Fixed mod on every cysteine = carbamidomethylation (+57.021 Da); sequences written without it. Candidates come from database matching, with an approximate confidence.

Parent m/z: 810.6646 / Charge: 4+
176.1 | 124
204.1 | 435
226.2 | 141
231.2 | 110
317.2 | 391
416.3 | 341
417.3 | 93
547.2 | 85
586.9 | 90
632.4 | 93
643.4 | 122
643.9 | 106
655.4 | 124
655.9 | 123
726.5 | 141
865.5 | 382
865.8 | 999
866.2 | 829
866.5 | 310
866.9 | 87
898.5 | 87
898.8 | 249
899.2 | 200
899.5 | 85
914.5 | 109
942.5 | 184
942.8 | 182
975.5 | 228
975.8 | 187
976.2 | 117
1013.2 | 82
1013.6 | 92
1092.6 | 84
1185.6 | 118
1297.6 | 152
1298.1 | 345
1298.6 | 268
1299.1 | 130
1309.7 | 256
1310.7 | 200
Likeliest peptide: (carb)-CIVMVPQWGTHQTVHLPGQLPQHEYLK
Certainty: 0.40
Neutral mass: 3238.629 Da
Peak labels: 176.1 -> a1 | 204.1 -> b1 | 317.2 -> b2 | 416.3 -> b3 | 417.3 -> b3 13C | 547.2 -> b4 | 655.4 -> y11²⁺ | 865.8 -> y22³⁺ | 898.8 -> y23³⁺ | 914.5 -> y7 | 942.5 -> y24³⁺ | 975.5 -> y25³⁺ | 1013.2 -> y17²⁺ or y26³⁺ | 1092.6 -> y19²⁺ | 1185.6 -> y20²⁺ | 1298.1 -> y22²⁺ | 1309.7 -> y11 | 1310.7 -> y11 13C

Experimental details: Sample origin: Homo sapiens. Digestion was done with trypsin. Setup: Orbitrap Fusion Lumos, HCD. Expect fragment mass errors of up to 0.5 m/z.